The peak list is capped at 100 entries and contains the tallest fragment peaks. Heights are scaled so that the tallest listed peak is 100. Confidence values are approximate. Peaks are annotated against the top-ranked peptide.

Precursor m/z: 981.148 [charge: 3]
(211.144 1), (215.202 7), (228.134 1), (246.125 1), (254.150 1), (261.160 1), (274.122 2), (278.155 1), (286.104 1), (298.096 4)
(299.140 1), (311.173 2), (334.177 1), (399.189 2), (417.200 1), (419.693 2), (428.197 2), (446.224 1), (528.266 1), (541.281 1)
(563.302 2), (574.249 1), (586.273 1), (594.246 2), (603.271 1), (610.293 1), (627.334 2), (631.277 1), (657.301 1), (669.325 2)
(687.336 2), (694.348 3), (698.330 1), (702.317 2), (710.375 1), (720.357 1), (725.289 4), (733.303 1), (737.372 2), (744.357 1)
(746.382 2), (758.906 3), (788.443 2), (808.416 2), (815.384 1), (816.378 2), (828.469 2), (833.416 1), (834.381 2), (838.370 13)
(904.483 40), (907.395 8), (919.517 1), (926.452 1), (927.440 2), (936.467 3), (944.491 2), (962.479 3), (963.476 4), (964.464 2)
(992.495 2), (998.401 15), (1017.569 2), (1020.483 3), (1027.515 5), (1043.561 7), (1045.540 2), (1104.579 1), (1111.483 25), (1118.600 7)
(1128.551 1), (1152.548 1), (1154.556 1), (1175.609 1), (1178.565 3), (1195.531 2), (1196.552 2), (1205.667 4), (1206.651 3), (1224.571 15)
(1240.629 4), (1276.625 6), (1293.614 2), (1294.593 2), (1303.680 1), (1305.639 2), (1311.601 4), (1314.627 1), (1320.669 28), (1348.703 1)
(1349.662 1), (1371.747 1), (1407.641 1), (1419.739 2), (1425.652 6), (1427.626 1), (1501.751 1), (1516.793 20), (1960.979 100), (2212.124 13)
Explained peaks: 278.155: y2 +MK | 694.348: y6 | 904.483: y8 +PI | 1017.569: y9 +I | 1118.600: y10 +T | 1320.669: y12 +N[Deamidated]S | 1419.739: y13 +V | 710.375: y13 2+ | 1516.793: y14 +P | 758.906: y14 2+ | 298.096: b2 +HC[Carbamidomethyl] | 594.246: b5 +PQA | 725.289: b6 +M | 838.370: b7 +I | 419.693: b7 2+ | 998.401: b8 +C[Carbamidomethyl] | 1111.483: b9 +I | 1224.571: b10 +I | 1311.601: b11 +S | 1425.652: b12 +N | 1294.593: b11-NH3 | 1407.641: b12-H2O | 211.144: internal IP | 246.125: internal IC[Carbamidomethyl]-CO | 274.122: internal IC[Carbamidomethyl] | 311.173: internal NPV | 399.189: internal PVN[Deamidated]S | 417.200: internal N[Deamidated]STI | 428.197: internal PQAM | 528.266: internal PITSE | 541.281: internal PQAMI | 627.334: internal PITSEV
Interpretation: HC[Carbamidomethyl]PQAMIC[Carbamidomethyl]IISNPVN[Deamidated]STIPITSEVMK
Estimated confidence: 99%
Mods: carbamidomethylation on C2, carbamidomethylation on C8 and deamidation on N15; Formula: C125H209N33O40S4; Monoisotopic mass: 2940.4217 Da; Intensity explained: 46%; Bond coverage: 16 of 25; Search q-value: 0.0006; Protein match: Malate dehydrogenase (mdh2, Q7T334); Taxon: Danio rerio; Neutral mass: 2940.422 Da; Order taken from the database: H1-C2, P3-A5, N15-S16, P19-I20, T21-V24, M25-K26

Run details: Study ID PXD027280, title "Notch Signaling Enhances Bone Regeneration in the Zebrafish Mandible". Biological source: Danio rerio. Conditions of this sample: material: regenerating mandible tissue. The enzyme used for digestion was trypsin. The instrument in this experiment was Q Exactive HF. Charge deconvolution was applied to those fragments whose charge was readable.